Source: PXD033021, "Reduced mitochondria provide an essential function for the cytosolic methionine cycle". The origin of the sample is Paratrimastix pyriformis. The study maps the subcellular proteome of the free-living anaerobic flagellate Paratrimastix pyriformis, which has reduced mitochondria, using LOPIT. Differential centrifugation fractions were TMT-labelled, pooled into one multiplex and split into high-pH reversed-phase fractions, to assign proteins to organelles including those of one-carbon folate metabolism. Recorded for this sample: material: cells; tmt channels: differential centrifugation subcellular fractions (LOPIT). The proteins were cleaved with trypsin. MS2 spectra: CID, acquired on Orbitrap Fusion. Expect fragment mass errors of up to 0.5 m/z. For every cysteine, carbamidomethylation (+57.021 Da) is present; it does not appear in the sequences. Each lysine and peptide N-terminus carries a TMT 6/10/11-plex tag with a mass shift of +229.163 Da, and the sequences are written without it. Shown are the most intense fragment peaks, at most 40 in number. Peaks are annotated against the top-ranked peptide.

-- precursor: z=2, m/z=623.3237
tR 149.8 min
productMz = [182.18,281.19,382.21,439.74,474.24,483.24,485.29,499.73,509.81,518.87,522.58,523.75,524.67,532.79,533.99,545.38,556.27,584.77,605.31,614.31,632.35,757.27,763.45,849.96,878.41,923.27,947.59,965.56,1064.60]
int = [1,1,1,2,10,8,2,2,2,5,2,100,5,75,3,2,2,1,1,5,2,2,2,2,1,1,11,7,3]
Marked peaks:
mz,ion
281.19,y2 +VY
483.24,y4 +DS
632.35,b4
763.45,b5 +M
965.56,b7 +DS
1064.60,b8 +V
947.59,b7-H2O
Candidate peptides:
1. ALAFMDSVY: probable
Modifications: only the fixed ones; Monoisotopic mass: 1244.6314 Da; Share of listed intensity explained: 13%; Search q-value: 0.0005; Protein match: threonine--tRNA ligase (PAPYR_30, A0ABQ8UUP6); Location: 406-414; Cleavage: one end was not made by the enzyme